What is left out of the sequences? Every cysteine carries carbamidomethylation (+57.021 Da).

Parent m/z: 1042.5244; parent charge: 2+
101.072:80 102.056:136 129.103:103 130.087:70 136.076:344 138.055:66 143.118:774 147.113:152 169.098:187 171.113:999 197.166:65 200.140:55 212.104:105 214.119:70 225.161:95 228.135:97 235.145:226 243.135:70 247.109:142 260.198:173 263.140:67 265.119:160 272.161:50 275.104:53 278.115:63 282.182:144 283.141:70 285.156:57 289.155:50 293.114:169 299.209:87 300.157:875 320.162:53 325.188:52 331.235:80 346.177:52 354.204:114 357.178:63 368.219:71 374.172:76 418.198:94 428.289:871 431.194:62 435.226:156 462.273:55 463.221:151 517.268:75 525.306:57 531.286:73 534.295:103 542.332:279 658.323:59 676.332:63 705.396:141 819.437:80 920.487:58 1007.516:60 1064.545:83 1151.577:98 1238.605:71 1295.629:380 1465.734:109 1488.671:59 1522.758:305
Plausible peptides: unassigned
Measured neutral mass: 2083.034 Da

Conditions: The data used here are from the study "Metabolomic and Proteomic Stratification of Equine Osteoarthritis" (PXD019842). The sample was sourced from Equus caballus. Conditions of this sample: material: synovial fluid; extract: native (no depletion). The proteins had been digested by trypsin. The data come from Q Exactive.